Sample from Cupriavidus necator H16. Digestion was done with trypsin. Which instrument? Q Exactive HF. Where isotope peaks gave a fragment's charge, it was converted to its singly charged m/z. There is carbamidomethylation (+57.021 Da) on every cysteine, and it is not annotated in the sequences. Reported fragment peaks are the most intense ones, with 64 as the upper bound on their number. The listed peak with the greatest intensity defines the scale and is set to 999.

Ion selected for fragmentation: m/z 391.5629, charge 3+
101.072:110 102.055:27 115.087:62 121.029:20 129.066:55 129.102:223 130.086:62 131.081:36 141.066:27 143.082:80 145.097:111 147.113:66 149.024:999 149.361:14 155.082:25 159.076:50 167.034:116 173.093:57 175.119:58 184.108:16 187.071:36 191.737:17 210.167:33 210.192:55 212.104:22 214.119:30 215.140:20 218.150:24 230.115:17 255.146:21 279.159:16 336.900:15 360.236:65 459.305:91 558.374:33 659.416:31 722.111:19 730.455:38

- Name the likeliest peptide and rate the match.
  * GATAAAATVVGKR (0.99)

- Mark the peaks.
  y1 175.119 | y3 360.236 | y4 459.305 | y5 558.374 | y6 659.416 | y7 730.455 | b2 129.066 | b3 230.115 | b3-H2O 212.104 | a2 101.072

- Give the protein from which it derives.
  Large ribosomal subunit protein uL18 (rplR, Q0K635), residues 67 to 79.

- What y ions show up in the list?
  y1, y3, y4, y5, y6 and y7.

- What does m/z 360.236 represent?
  m/z 360.236 is assigned as y3, that is, the last 3 residues (GKR), charge 1+.